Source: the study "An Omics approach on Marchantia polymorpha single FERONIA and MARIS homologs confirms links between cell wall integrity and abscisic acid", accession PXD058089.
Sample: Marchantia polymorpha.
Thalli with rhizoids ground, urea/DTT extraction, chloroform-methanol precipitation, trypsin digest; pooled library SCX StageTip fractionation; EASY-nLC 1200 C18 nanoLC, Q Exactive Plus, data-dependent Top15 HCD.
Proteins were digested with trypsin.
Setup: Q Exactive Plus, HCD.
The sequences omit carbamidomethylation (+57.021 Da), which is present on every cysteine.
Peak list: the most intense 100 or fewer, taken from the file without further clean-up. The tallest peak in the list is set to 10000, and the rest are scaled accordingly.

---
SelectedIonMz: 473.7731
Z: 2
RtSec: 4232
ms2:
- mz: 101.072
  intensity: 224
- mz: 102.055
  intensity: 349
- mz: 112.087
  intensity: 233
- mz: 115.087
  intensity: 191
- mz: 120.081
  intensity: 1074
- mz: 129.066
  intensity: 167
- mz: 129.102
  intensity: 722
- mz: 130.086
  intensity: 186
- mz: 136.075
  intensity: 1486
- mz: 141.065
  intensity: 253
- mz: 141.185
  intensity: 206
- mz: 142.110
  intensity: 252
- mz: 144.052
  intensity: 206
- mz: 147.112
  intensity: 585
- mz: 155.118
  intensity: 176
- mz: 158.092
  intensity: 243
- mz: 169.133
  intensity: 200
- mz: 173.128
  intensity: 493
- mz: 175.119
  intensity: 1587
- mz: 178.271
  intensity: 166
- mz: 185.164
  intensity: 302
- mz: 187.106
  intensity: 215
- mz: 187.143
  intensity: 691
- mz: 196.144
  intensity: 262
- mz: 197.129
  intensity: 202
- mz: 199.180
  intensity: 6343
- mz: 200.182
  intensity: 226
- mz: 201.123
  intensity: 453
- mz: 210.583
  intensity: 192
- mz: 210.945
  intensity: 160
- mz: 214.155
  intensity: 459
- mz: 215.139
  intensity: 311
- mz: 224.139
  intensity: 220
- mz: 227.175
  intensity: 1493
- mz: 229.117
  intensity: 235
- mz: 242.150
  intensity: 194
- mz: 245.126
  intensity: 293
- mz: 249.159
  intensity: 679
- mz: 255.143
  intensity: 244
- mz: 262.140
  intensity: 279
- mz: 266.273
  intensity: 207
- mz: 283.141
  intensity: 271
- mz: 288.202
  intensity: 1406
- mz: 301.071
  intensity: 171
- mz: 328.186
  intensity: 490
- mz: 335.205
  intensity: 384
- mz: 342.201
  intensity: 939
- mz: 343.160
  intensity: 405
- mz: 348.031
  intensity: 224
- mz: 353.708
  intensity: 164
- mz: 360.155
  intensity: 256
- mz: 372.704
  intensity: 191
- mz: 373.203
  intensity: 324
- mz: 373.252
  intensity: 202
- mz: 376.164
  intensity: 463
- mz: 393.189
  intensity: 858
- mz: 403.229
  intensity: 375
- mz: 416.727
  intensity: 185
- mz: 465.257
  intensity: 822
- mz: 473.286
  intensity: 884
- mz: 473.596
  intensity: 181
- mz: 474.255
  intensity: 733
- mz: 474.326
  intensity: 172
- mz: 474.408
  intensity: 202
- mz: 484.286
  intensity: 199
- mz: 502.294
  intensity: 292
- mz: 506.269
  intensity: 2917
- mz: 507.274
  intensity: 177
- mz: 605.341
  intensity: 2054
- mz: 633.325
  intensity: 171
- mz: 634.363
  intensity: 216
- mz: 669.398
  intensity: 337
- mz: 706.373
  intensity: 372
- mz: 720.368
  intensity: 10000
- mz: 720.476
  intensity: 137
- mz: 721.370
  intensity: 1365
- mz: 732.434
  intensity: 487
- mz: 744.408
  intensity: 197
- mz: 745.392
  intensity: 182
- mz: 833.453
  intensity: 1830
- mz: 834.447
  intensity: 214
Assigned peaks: 175.119 y1, 393.189 y3, 506.269 y4, 605.341 y5, 720.368 y6, 833.453 y7, 227.175 b2, 342.201 b3, 158.092 y1-17, 245.126 y2-17, 376.164 y3-17, 199.180 a2, 465.257 parent-17(2+), 201.123 int. ID-28, 229.117 int. ID, 328.186 int. IDV, 112.087 imm(R-17), 200.182 a2 iso1, 507.274 y4 iso1, 721.370 y6 iso1
Putative IDs:
1. IIDVLMSR, probability 0.99
Mods: none
Mass error: -0.1 ppm
Measured neutral mass: 945.532 Da
Order not fixed by the main ion series: M6-S7